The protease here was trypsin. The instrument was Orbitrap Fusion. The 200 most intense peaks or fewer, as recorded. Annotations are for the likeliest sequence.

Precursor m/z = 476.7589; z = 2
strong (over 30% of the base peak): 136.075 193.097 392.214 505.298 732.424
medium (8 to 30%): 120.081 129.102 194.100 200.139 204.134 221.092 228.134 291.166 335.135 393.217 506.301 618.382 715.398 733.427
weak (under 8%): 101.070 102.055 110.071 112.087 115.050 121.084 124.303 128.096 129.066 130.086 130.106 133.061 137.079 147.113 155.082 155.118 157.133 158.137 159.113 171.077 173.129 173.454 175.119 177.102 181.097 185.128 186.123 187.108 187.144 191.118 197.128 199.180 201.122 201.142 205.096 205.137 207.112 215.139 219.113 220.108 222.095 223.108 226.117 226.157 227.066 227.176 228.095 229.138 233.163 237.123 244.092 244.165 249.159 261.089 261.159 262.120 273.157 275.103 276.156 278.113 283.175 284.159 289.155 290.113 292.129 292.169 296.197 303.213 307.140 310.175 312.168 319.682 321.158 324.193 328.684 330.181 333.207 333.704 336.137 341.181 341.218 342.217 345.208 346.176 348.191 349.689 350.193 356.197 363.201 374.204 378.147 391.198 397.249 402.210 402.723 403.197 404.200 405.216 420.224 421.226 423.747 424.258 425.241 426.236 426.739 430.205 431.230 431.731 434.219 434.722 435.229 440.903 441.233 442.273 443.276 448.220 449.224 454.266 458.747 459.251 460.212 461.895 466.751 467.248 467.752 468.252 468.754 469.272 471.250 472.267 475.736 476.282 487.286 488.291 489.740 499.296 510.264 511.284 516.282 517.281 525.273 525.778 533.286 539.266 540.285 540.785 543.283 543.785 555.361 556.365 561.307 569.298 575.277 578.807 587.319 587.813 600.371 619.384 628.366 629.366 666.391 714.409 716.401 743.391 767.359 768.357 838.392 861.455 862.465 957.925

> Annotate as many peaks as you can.
129.102: y1-H2O
130.086: y1-NH3
130.106: y1-H2O isotope
136.075: Y immonium
137.079: Y immonium isotope
147.113: y1
186.123: y2-H2O
187.108: y2-NH3
187.144: IT-CO internal
193.097: a2
194.100: a2 isotope
197.128: IT-H2O internal
199.180: II-CO internal
200.139: NI-CO internal
201.142: NI-CO internal isotope
204.134: y2
205.137: y2 isotope
215.139: IT internal
221.092: b2
222.095: b2 isotope
227.176: II internal
228.134: NI internal
229.138: NI internal isotope
273.157: y3-H2O
278.113: YN internal
291.166: y3
292.169: y3 isotope
307.140: a3
335.135: b3
336.137: b3 isotope
341.218: NII internal
374.204: y4-H2O
391.198: YNI internal
392.214: y4
393.217: y4 isotope
420.224: a4
421.226: a4 isotope
430.205: b4-H2O
448.220: b4
449.224: b4 isotope
467.752: precursor-H2O^2
468.252: precursor-H2O^2 isotope
468.754: precursor-H2O^2 2nd isotope
487.286: y5-H2O
488.291: y5-H2O isotope
505.298: y5
506.301: y5 isotope
561.307: b5
600.371: y6-H2O
618.382: y6
619.384: y6 isotope
714.409: y7-H2O
715.398: y7-NH3
716.401: y7-NH3 isotope
732.424: y7
733.427: y7 isotope

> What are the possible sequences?
  GYNIITSGK, near certain

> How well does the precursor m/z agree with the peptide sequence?
Expected m/z 476.7585; deviation +0.7 ppm.

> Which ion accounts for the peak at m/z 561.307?
m/z 561.307 corresponds to b5, i.e. the first 5 residues (GYNII), charge 1+.